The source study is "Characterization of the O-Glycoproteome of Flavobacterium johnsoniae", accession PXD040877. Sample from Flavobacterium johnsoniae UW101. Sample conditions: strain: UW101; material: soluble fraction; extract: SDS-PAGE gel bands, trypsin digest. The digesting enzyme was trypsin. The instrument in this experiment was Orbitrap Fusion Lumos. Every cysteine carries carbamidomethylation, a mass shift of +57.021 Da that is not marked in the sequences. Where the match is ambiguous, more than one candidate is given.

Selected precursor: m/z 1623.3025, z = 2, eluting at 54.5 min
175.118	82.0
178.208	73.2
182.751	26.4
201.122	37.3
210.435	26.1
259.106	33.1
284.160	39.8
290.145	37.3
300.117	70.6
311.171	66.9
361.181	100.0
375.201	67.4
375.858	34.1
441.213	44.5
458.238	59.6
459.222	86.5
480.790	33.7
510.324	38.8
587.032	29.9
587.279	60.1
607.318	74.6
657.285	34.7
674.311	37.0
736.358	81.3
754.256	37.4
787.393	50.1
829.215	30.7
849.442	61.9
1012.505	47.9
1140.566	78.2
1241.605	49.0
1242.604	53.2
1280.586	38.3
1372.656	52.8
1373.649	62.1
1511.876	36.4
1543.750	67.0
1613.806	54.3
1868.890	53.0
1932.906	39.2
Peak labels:
175.118: y(1) +R
290.145: y(2) +D
361.181: y(3) +A
607.318: y(5) +FV
736.358: y(6) +E
849.442: y(7) +L
1012.505: y(8) +Y
1140.566: y(9) +Q
1241.605: y(10) +T
1372.656: y(11) +M
1613.806: y(14) +AGL
375.201: b(3) +QFV
259.106: b(2)-NH3
458.238: b(4)-H2O
459.222: b(4)-NH3
587.279: b(5)-H2O
674.311: b(6)-H2O
787.393: b(7)-H2O
201.122: VT internal
284.160: PVS internal
510.324: PVSLI internal
1242.604: y(10) M+1
1373.649: y(11) M+1
Possible identities:
  QFVTESLPVSLIGM(+15.99)NAGLMTQYLEFVADR | fairly high, 90%
Formula: C145H229N35O45S2
Intensity explained: 64%
Bond coverage: 12 of 28
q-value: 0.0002
Protein: ribonucleoside-diphosphate reductase (Fjoh_0522, A5FMM1)
Protein's organism: Flavobacterium johnsoniae
Precursor neutral mass: 3244.590 Da
Residues whose order the peaks leave open: Q1-V3, T4-N15, A16-L18, F25-V26